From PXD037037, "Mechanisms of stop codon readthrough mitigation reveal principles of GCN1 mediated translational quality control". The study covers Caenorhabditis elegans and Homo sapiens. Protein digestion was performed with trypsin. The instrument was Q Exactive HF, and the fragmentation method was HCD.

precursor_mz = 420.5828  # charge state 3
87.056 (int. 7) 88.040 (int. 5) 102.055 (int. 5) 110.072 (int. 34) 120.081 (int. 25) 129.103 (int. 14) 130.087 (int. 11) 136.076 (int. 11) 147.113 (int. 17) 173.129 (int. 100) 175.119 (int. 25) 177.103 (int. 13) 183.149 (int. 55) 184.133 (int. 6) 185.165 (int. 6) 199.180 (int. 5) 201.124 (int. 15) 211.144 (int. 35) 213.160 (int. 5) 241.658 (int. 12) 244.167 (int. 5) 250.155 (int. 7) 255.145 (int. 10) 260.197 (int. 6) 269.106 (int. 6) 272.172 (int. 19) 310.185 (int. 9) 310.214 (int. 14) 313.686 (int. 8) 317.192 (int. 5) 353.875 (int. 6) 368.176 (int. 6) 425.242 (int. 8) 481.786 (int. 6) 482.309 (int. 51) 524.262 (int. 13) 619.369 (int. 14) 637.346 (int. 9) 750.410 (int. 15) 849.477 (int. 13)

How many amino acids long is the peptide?
Peptide length = 11 residues.

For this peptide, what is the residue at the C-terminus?
R, that is, arginine.

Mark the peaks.
- a2, 173.129
- internal LP-CO, 183.149
- y4, 482.309
- internal LP, 211.144
- Imm-H, 110.072
- y1, 175.119
- y2, 272.172
- y6, 750.410
- b2, 201.124
- internal PIV, 310.214
- y5, 619.369
- y7, 849.477
- y4++, 241.658
- y2-NH3, 255.145
- y5++, 310.185
- y7++, 425.242
- internal IV-CO, 185.165
- internal MH, 269.106
- internal VMH, 368.176
- y8++, 481.786
- y9+++, 353.875
- internal IV, 213.160

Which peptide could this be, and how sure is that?
SLPIVMHPLPR - confident